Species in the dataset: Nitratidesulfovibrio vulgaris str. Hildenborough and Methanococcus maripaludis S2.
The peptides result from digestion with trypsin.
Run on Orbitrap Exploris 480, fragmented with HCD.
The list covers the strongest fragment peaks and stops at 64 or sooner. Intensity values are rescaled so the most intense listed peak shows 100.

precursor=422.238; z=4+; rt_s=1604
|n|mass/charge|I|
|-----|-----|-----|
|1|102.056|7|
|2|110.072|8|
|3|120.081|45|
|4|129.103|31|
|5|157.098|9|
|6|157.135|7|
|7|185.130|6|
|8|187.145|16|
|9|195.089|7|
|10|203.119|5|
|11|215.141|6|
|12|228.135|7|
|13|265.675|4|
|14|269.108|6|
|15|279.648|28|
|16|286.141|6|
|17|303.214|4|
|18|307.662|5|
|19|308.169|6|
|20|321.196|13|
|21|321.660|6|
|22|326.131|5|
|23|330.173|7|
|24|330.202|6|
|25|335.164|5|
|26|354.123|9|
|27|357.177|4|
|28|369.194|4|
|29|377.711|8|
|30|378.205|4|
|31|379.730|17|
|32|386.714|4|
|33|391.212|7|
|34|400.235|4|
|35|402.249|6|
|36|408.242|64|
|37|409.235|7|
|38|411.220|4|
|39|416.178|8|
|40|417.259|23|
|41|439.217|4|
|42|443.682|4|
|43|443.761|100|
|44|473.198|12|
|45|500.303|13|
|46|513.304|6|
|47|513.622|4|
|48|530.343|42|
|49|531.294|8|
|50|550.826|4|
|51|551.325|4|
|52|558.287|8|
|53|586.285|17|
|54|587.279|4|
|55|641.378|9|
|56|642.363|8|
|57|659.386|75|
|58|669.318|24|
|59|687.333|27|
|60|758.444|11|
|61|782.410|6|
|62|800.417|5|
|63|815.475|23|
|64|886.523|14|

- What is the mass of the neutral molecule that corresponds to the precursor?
  1684.923 Da, from (m/z − 1.00728) × 4.

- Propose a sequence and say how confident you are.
  #1 FMHGLTLAGVELNRK | confident

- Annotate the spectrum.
  303.214 is y2, 417.259 is y3, 530.343 is y4, 265.675 is y4 2+, 659.386 is y5, 379.730 is y6 2+, 815.475 is y7, 408.242 is y7 2+, 443.761 is y8 2+, 500.303 is y9 2+, 550.826 is y10 2+, 513.622 is y14 3+, 416.178 is b3, 473.198 is b4, 586.285 is b5, 687.333 is b6, 800.417 is b7, 129.103 is y1-H2O, 400.235 is y3-NH3, 641.378 is y5-H2O, 642.363 is y5-NH3, 669.318 is b6-H2O, 335.164 is b6-H2O 2+, 782.410 is b7-H2O, 558.287 is a5, 157.098 is GV internal, 157.135 is LA-CO internal, 185.130 is LA internal, 187.145 is LT-CO internal, 195.089 is HG internal, 215.141 is LT internal, 228.135 is LN internal, 269.108 is MH internal, 286.141 is GVE internal, 326.131 is MHG internal, 357.177 is ELN internal, 439.217 is MHGL internal, 102.056 is imm. E, 110.072 is imm. H, 120.081 is imm. F, 551.325 is y10 2+ M+1

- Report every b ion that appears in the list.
  b3, b4, b5, b6 and b7.

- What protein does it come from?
  Large ribosomal subunit protein bL20 (rplT, Q728R8, Nitratidesulfovibrio vulgaris), residues 78 to 92.